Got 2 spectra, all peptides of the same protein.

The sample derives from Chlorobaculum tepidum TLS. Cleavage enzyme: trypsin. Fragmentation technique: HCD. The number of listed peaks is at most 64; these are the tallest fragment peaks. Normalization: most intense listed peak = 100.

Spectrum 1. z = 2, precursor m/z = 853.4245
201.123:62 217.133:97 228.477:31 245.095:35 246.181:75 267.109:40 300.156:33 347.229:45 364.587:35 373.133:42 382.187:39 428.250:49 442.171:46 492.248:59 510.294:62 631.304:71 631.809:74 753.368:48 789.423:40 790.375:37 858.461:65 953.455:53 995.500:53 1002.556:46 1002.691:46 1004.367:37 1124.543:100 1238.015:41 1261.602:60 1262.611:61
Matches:
* LSPFHELDQEYTVK [high, 99%]
Peak annotations:
- y9, 1124.543
- y2, 246.181
- y10^2 isotope, 631.809
- y10^2, 631.304
- y4, 510.294
- b2, 201.123
- y10 isotope, 1262.611
- y10, 1261.602
- y8, 995.500
- y12^2, 753.368
- y3, 347.229
- int. DQE, 373.133
- int. PFH, 382.187

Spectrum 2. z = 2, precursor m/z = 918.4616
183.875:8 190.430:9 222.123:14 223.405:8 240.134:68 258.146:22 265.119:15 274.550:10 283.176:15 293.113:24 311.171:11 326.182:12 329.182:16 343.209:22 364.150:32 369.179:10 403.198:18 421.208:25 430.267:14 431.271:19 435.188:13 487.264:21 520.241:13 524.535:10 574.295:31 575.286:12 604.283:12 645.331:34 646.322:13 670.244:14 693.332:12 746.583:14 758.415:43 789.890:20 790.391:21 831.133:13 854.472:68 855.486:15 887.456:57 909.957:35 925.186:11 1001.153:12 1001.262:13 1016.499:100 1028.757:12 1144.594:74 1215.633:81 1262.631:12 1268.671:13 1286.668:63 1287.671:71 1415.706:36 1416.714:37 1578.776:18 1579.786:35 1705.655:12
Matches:
* EKYEAAKEELASGSPAR [high, 99%]
Peak annotations:
- y10, 1016.499
- y12, 1215.633
- y11, 1144.594
- y13 isotope, 1287.671
- b2-H2O, 240.134
- y13, 1286.668
- y9, 887.456
- y8, 758.415
- y14 isotope, 1416.714
- y14, 1415.706
- y7, 645.331
- int. YEA, 364.150
- y6, 574.295
- b3, 421.208
- int. YE, 293.113
- b2, 258.146
- y3, 343.209
- y15^2 isotope, 790.391
- y5, 487.264
- y15^2, 789.890
- y15, 1578.776
- b3-H2O, 403.198
- int. AKE, 329.182
- int. YE-CO, 265.119
- int. YEAA, 435.188
- b11, 1262.631
- y3-NH3, 326.182
- int. AKE-H2O, 311.171

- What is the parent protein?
  Outer membrane lipoprotein BamD-like domain-containing protein (CT0017, Q8KGF1).

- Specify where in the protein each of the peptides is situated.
  LSPFHELDQEYTVK (202-215), EKYEAAKEELASGSPAR (257-273).

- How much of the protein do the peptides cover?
  The protein has 382 residues and they cover 31 of them (8%).